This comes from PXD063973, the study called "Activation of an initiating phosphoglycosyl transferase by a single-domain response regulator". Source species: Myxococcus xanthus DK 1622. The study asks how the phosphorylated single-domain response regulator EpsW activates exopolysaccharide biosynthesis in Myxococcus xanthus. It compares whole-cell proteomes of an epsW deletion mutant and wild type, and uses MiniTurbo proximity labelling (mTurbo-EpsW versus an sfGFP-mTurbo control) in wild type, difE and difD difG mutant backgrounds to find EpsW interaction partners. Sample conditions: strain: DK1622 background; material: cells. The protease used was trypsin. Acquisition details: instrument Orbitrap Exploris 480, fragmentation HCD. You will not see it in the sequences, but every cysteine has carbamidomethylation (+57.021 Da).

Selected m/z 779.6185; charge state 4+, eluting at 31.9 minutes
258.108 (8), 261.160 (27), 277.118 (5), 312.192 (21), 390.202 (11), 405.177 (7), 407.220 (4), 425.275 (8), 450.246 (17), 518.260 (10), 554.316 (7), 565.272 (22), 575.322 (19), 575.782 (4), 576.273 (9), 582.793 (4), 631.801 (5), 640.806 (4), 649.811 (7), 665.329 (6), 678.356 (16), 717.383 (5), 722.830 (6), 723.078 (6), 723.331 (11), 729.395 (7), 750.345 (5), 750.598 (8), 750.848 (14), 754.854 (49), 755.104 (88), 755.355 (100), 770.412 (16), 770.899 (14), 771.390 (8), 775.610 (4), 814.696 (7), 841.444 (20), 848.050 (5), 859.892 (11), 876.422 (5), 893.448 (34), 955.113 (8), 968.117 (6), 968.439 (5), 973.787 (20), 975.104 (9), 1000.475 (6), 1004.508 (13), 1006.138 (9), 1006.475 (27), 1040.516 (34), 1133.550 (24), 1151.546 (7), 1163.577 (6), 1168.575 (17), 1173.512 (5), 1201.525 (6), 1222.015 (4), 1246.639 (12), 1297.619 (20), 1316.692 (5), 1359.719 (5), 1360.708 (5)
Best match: VPGGPNVRDDSGVFPGYTVPNVYDPMISK with a calcium ion in place of two protons (+37.947 Da) (unlocalised)
Match confidence: about even, 40%
Ions assigned:
575.322	y5
576.273	b12++
754.854	y28++++
755.104	y28++++ isotope
755.355	y28++++ 2nd isotope
859.892	y15++
973.787	y27+++
1006.138	y28+++
1006.475	y28+++ isotope
1133.550	b12-H2O
1151.546	b12
1201.525	y10
1297.619	y23++